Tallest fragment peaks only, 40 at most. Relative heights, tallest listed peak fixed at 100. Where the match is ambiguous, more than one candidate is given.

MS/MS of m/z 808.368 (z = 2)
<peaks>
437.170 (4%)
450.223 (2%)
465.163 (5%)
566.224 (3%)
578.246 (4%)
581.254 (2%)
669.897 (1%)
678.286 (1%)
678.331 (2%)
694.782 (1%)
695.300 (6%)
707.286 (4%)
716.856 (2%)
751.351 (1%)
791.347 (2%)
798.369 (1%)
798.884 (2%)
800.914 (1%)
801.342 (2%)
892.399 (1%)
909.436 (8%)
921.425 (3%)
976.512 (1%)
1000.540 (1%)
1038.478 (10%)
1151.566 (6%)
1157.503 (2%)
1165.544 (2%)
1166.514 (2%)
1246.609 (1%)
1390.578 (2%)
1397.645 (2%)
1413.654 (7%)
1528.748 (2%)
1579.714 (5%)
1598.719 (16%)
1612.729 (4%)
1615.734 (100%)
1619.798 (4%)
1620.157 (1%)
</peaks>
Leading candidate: DSDFLEK[hydroxyisobutyryl]NMSTDK (90%)
Modifications: hydroxyisobutyrylation on K7 | Backbone bonds with an ion: 7 of 12 | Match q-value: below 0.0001 | From protein: Acyl-coenzyme A diphosphatase NUDT19 (Nudt19, P11930) | Location: 294-306 | Order not shown by the fragments: D1-S2, D3-F4, S10-K13
Fragment matches:
y4	450.22
y5	581.25
y6	695.30
y7	909.44
y8	1038.48
y9	1151.57
y11	1413.65
b4	465.16
b5	578.25
b6	707.29
b7	921.43
b9	1166.51
y6-NH3	678.29
y7-NH3	892.40
a4	437.17

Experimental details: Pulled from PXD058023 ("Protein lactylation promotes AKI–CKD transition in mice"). The sample was sourced from Mus musculus. Sample conditions: material: kidney. Enzyme used for proteolysis: trypsin. MS/MS acquired on timsTOF Pro. Multiply charged fragments may be listed at their singly charged m/z, since the data were charge-deconvoluted.